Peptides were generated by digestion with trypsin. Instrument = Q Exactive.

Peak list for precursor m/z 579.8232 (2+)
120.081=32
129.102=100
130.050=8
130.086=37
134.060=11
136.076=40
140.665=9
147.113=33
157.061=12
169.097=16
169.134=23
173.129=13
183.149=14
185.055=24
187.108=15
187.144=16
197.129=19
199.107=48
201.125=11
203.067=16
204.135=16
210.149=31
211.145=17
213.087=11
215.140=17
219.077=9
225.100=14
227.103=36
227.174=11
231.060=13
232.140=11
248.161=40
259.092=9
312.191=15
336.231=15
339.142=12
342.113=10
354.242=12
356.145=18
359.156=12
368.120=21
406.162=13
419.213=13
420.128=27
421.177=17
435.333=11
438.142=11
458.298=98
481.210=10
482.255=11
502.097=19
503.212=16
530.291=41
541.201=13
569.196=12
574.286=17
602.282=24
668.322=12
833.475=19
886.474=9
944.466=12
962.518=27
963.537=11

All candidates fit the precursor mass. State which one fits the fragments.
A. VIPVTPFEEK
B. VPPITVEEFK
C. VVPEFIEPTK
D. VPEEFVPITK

D: VPEEFVPITK. For the b and y ions, the match counts are 2 for A, 4 for B, 3 for C and 8 for D.

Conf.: 99%
Assignments:
- y(1)-H2O, 129.102
- y(4), 458.298
- y(9)++, 530.291
- y(2), 248.161
- y(1)-NH3, 130.086
- y(1), 147.113
- Imm-F, 120.081
- y(8), 962.518
- b(5), 602.282
- a(2), 169.134
- b(2), 197.129
- y(7), 833.475
- internal PEE, 356.145
- a(5), 574.286
- internal PEEF, 503.212
- internal PIT, 312.191
- internal EEF, 406.162